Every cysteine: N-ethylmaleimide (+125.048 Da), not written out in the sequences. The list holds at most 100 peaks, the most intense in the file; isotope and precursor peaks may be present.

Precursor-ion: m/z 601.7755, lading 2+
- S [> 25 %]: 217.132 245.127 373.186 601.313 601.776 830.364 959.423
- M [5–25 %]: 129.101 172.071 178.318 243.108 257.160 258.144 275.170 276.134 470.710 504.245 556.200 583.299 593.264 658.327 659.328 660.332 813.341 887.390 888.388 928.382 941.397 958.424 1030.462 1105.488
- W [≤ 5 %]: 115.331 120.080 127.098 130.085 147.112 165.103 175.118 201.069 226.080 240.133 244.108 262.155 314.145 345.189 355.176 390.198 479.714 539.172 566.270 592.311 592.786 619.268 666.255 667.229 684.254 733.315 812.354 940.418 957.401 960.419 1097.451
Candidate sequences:
* PFQPNDNDQK	0.99
PTMs: none | Elemental formula: C51H75N15O19 | Calculated mass: 1201.5364 Da | Share of listed intensity explained: 63% | Stretches of unproven order: none
Fragment annotation: 830.364 is y7+; 601.776 is precursor++; 217.132 is a2+; 373.186 is b3+; 245.127 is b2+; 941.397 is y8-NH3+; 556.200 is internal PNDND; 958.424 is y8+; 504.245 is y4+; 275.170 is y2+; 470.710 is y8-H2O++; 1105.488 is y9+; 258.144 is y2-NH3+; 813.341 is b7+; 928.382 is b8+; 257.160 is y2-H2O+; 593.264 is precursor-NH3++; 276.134 is internal FQ; 129.101 is y1-H2O+; 940.418 is y8-H2O+; 733.315 is y6+; 120.080 is imm F; 147.112 is y1+; 684.254 is internal PNDNDQ; 566.270 is b5-H2O+; 345.189 is a3+; 619.268 is y5+; 812.354 is y7-H2O+; 479.714 is y8++; 390.198 is y3+; 130.085 is y1-NH3+; 355.176 is b3-H2O+

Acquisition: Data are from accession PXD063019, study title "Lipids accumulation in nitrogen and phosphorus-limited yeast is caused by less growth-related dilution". Species listed for the study: Yarrowia lipolytica and Rhodotorula toruloides. Recorded for this sample: strain: IFO0880; material: cells; method: label-free data-dependent acquisition, Orbitrap Fusion Lumos. Peptides were produced with trypsin as the protease. Fragmentation | HCD.